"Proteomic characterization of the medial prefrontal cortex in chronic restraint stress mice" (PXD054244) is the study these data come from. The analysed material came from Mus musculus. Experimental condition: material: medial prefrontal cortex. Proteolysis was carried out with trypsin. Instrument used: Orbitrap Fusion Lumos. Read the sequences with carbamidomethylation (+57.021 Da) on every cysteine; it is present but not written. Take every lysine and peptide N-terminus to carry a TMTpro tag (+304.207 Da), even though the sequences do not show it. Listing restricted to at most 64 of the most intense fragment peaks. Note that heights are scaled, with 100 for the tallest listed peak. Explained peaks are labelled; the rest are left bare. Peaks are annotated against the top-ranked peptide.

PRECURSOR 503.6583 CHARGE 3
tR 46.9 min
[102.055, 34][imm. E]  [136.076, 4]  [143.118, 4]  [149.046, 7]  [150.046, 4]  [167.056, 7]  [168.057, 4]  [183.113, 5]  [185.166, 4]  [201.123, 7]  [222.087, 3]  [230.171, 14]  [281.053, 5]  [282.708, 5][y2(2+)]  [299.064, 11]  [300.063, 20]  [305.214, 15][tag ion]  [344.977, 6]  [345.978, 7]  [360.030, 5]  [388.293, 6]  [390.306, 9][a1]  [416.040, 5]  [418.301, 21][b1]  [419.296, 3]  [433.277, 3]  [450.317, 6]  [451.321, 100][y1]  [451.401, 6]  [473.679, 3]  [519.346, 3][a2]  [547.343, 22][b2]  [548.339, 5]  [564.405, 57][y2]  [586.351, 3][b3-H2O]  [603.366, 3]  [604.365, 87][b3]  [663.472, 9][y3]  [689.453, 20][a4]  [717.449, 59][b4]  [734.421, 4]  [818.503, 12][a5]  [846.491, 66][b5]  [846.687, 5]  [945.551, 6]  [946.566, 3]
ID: IEGLEVLK
Match confidence: 0.99
Modified residues: only the fixed ones
Elemental formula: C57[13C]14H123N11[15N]4O19
Precursor mass error: +4.0 ppm
Matched intensity: 75%
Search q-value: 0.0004
Protein's organism: Mus musculus